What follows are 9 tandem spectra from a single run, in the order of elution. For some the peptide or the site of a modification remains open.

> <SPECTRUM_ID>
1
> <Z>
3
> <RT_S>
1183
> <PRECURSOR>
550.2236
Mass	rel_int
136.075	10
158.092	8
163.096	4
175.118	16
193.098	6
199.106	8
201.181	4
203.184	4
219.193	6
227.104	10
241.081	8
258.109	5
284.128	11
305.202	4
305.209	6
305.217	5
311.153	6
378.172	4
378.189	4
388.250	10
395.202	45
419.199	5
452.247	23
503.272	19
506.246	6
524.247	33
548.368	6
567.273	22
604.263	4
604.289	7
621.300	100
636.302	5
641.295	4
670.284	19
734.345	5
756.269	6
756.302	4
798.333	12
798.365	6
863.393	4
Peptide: [iTRAQ8plex]-M[Oxidation]C[Carbamidomethyl]GEC[Carbamidomethyl]EAC[Carbamidomethyl]RR (confidence 0.45); else something else (confidence 0.55)
What each peak is:
158.092  y1-NH3
175.118  y1
452.247  b1
641.295  a3
734.345  b4-CH4SO
798.333  b4

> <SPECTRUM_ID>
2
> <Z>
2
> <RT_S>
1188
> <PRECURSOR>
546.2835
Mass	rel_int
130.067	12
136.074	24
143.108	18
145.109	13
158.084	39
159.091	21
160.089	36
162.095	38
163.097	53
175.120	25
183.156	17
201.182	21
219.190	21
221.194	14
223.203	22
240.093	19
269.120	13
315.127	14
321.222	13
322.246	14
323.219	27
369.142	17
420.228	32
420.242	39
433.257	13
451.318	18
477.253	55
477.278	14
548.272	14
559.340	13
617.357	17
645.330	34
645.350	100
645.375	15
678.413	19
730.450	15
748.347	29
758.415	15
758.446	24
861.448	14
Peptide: none found

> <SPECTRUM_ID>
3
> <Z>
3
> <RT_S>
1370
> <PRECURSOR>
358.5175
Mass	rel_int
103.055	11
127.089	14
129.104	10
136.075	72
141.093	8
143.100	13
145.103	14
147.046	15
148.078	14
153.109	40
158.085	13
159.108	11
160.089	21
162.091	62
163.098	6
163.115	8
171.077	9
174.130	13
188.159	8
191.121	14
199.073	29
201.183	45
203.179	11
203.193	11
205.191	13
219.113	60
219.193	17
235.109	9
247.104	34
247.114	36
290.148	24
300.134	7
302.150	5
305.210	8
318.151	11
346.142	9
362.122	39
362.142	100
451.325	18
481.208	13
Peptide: unknown

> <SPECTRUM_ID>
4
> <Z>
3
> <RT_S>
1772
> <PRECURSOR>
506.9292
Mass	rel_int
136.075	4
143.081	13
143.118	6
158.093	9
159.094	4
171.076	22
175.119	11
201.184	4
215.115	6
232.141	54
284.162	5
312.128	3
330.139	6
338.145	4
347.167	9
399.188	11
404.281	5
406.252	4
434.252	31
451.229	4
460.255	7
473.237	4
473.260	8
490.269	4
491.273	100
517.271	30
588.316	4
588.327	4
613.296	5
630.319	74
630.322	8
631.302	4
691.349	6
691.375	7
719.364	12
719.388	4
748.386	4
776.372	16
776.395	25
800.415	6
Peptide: [iTRAQ8plex]-EGPM[Oxidation]GLPGIDGR (confidence 0.90)
Theoretical neutral mass: 1517.7815 Da
Share of listed intensity explained: 51%
Bond coverage: 8 of 11
Order not shown by the fragments: M4-P7
What each peak is:
158.093  y1-NH3
175.119  y1
215.115  y2-NH3
232.141  y2
330.139  y3-NH3
347.167  y3
406.252  a1
434.252  b1
460.255  y4
473.260  b2-H2O
491.273  b2
517.271  y5
588.327  b3

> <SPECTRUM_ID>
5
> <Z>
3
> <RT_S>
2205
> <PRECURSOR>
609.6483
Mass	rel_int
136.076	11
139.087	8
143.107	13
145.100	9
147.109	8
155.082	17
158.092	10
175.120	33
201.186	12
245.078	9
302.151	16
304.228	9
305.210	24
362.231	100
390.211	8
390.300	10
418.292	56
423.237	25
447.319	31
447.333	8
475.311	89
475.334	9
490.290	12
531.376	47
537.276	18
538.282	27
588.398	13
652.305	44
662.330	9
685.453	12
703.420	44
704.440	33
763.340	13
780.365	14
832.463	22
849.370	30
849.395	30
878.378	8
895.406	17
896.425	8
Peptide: unidentified

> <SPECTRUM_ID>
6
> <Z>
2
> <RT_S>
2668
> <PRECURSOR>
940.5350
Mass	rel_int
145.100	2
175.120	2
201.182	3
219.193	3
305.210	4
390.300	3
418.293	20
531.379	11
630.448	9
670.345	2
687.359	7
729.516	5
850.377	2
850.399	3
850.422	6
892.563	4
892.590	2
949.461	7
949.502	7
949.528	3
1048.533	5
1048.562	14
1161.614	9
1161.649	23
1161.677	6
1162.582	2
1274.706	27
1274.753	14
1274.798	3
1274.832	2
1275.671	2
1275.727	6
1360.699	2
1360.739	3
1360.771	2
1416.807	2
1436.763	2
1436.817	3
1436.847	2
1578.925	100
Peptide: not identified

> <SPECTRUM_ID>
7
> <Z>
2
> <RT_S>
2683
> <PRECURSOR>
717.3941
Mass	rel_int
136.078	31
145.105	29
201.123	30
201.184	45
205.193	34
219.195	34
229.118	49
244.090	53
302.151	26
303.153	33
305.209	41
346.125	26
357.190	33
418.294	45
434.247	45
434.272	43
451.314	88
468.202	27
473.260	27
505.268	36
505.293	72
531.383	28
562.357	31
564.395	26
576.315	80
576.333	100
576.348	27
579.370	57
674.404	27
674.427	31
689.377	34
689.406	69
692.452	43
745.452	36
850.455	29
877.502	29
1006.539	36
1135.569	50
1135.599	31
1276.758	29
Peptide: unknown

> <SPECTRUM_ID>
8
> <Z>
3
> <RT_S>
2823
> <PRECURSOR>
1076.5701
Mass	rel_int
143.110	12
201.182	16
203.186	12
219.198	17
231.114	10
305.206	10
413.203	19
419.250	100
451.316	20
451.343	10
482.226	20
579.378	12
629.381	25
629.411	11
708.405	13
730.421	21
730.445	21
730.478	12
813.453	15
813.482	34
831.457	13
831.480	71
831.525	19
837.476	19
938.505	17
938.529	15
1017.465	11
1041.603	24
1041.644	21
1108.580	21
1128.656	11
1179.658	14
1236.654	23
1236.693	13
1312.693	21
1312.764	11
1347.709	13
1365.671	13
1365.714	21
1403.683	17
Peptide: unidentified

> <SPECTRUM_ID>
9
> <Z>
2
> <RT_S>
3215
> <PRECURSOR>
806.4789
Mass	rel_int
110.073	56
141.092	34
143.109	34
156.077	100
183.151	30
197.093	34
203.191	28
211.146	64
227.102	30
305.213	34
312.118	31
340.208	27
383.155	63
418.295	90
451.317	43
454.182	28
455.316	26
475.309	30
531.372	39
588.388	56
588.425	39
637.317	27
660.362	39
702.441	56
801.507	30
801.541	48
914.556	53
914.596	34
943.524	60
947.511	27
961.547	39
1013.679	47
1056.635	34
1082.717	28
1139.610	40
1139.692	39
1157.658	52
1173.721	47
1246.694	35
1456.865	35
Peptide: unidentified

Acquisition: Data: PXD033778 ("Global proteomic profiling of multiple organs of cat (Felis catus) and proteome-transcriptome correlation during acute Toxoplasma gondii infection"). This one is from Felis catus. Sample conditions: time: 7 days post-infection. The digestion used trypsin. Recorded on TripleTOF 5600.